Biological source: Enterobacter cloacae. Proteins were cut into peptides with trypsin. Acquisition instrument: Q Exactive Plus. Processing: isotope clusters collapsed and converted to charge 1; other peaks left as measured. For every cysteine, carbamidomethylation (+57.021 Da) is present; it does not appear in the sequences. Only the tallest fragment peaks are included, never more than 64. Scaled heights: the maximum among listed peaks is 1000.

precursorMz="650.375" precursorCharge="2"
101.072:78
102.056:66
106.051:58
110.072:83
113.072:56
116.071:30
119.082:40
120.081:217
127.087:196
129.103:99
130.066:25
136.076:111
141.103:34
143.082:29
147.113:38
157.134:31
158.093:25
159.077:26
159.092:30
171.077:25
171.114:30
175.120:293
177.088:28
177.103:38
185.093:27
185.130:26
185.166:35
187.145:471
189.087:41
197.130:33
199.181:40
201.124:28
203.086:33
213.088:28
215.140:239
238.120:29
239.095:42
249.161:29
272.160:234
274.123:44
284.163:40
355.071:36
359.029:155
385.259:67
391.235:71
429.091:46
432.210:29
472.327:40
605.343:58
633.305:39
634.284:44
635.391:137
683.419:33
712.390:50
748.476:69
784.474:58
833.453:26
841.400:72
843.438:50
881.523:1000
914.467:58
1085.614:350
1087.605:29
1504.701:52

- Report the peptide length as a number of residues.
  12 residues.

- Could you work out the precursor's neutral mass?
  1298.735 Da, the result of (m/z minus 1.00728) times 2.

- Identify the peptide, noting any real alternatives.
  1) TIGFPTANIPLR (99%)

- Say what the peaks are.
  [(120.081, "F immonium"), (158.093, "y1-17"), (171.114, "internal IG"), (175.120, "y1"), (187.145, "a2"), (197.130, "b2-18"), (215.140, "b2"), (272.160, "b3"), (385.259, "y3"), (683.419, "y6"), (784.474, "y7"), (881.523, "y8"), (1085.614, "y10")]

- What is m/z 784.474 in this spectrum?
  m/z 784.474: y7, the last 7 residues (TANIPLR), charge 1+.

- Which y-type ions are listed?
  y1, y3, y6, y7, y8 and y10.

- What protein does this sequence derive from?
  Riboflavin biosynthesis protein (TUM16652_21940, A0ABD0BQ20), residues 203 to 214 (not unique: other genes encoding it, 6).